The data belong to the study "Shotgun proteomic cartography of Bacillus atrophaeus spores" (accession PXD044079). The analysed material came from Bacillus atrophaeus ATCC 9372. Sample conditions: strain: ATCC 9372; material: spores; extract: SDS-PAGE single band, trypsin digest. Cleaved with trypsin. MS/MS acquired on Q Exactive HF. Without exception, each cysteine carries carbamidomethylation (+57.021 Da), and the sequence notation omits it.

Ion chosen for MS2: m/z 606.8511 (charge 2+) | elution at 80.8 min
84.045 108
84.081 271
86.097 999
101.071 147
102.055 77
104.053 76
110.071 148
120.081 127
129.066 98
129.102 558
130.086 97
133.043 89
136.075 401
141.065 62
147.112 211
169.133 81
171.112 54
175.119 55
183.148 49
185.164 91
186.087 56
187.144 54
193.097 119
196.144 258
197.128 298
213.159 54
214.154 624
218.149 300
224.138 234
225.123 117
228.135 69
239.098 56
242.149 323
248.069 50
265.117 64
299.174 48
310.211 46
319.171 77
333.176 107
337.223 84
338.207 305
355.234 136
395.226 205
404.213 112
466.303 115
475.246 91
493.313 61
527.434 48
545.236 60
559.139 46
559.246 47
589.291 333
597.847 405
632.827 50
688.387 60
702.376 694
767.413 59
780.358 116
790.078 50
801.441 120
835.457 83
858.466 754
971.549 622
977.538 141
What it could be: {"QLLGVINAADAK": "99%"}
Mods: none; Theoretical neutral mass: 1211.6874 Da; Intensity explained: 73%; Species: Bacillus atrophaeus; Precursor neutral mass: 1211.688 Da; Order not shown by the fragments: Q1-L2
Annotated peaks:
86.097: immonium L/I
858.466: y9
702.376: y7
214.154: a2
971.549: y10
129.102: y1-H2O
597.847: parent-H2O 2+
589.291: y6
242.149: b2
338.207: b3-NH3
218.149: y2
84.081: immonium K-NH3
224.138: b2-H2O
147.112: y1
395.226: b4-NH3
101.071: a1
977.538: b10-H2O
355.234: b3
801.441: y8
225.123: b2-NH3
404.213: y4
84.045: immonium Q-NH3
333.176: y3
130.086: y1-NH3
475.246: y5
185.164: int(VI-CO)
337.223: b3-H2O
228.135: int(IN)
493.313: b5-H2O
186.087: int(NA)
213.159: int(VI)
171.112: int(LG)